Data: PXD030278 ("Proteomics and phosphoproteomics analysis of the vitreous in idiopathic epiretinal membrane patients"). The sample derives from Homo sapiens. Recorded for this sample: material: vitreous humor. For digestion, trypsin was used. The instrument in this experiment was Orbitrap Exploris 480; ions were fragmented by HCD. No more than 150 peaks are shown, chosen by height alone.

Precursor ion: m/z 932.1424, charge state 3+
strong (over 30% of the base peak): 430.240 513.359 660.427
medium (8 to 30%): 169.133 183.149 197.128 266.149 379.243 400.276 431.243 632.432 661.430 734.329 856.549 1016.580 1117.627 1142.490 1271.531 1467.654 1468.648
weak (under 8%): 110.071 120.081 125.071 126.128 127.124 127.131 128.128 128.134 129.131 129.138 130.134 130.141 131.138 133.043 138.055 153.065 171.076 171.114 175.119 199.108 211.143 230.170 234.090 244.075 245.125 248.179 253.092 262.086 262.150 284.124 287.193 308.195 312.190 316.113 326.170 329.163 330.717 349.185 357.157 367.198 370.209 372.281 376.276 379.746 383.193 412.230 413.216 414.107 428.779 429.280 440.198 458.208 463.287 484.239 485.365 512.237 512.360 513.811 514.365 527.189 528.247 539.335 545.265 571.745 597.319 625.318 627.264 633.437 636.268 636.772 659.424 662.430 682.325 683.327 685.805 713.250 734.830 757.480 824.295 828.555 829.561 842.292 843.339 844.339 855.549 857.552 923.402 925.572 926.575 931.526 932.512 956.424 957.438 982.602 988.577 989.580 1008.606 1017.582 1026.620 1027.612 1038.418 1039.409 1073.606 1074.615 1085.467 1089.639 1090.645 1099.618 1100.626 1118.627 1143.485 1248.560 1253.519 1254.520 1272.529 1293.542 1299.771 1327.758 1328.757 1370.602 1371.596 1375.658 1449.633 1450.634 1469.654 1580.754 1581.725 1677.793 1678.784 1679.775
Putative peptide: unknown
Measured neutral mass: 2793.405 Da